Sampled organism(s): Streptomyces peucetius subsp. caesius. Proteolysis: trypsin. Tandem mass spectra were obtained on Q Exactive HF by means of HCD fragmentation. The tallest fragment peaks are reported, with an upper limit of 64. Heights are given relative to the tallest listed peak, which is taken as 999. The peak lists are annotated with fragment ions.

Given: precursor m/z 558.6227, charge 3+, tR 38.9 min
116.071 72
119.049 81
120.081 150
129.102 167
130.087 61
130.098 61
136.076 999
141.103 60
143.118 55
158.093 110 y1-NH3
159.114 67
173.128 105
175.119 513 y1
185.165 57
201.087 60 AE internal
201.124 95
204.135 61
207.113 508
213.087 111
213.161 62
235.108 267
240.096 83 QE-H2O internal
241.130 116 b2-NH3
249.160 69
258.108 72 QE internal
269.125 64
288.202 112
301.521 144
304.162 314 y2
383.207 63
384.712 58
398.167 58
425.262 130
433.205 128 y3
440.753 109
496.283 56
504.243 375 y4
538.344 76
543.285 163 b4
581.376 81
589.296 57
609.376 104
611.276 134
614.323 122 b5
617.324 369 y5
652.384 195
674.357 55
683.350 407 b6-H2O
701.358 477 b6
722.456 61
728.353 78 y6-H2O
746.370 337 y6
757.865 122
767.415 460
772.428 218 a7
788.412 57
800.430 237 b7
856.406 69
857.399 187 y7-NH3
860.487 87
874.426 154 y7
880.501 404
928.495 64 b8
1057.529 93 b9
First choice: TRID[Carbamidomethyl]ASVQELAEER [0.45] or [Carbamidomethyl]-TRIDASVQELAEER [0.10]
Precursor neutral mass: 1672.846 Da